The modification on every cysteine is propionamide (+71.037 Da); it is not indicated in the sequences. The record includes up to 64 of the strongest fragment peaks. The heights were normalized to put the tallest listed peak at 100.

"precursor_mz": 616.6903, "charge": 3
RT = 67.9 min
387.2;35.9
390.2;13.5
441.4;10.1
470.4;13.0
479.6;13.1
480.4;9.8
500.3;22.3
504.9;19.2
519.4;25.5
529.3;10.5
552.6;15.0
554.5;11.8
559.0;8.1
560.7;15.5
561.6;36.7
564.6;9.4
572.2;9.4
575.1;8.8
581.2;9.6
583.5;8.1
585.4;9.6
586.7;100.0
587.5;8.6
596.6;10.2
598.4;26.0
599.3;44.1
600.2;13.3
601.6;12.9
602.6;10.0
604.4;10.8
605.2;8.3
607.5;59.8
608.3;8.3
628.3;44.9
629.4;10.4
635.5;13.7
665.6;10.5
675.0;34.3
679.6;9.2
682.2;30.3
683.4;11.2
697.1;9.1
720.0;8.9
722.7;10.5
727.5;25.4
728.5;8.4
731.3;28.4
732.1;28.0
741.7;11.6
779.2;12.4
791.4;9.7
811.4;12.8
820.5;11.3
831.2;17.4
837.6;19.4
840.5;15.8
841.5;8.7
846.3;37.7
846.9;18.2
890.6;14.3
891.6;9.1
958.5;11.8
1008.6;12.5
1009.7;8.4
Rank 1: EKVDINPLVLVQLPDR
Probability: 99%
Other candidates: nothing close
Formula: C83H142N22O25
Calculated mass: 1847.0516 Da
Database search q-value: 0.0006
Residues the ladder does not order: E1-I5, N6-L8, P14-D15
Ion assignments: 387.2 y3, 470.4 y8^2, 500.3 y4, 504.9 b9^2, 561.6 b10^2, 585.4 b5, 628.3 y5, 629.4 y5 iso1, 675.0 b12^2, 727.5 y6, 728.5 y6 iso1, 731.3 b13^2, 837.6 b15^2, 840.5 y7, 841.5 y7 iso1, 1008.6 b9, 1009.7 b9 iso1

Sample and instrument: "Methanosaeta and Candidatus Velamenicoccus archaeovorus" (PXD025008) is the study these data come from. The sample was digested using trypsin. MS instrument: LTQ Orbitrap Velos | fragmentation: CID. Fragment masses are of low resolution, good to about 0.5 m/z.